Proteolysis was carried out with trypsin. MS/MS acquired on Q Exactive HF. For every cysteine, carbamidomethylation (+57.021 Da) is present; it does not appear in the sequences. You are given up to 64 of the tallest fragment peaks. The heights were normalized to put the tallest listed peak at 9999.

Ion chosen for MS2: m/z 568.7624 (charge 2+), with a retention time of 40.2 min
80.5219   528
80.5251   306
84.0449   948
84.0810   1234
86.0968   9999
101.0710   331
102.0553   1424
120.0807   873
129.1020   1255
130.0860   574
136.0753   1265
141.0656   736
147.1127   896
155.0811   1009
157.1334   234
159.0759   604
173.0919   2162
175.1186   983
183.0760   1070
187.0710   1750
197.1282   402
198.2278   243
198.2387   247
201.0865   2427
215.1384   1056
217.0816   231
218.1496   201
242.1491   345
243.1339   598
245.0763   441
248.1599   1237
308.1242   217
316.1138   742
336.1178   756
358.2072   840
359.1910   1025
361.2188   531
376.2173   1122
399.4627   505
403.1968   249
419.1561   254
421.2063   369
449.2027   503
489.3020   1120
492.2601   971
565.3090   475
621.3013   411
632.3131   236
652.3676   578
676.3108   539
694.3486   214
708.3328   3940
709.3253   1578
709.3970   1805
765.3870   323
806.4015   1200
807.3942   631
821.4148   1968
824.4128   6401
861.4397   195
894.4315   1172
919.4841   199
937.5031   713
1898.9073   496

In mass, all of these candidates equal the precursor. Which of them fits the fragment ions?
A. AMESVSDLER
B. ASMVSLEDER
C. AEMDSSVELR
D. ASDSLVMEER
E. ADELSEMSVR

Answer: E

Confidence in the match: strong
What each peak is: imm. E-H2O at 84.0449, imm. L/I at 86.0968, imm. E at 102.0553, a2 at 159.0759, y1 at 175.1186, b2 at 187.0710, b3 at 316.1138, y3 at 361.2188, y4 at 492.2601, y5 at 621.3013, y6 at 708.3328, y7 at 821.4148
Likely co-fragmented peptide: EALDGYLQTK (2+), giving y1 at 147.1127, b2 at 201.0865, y2 at 248.1599, y3 at 376.2173, y4 at 489.3020, y5 at 652.3676, y7 at 824.4128, y8 at 937.5031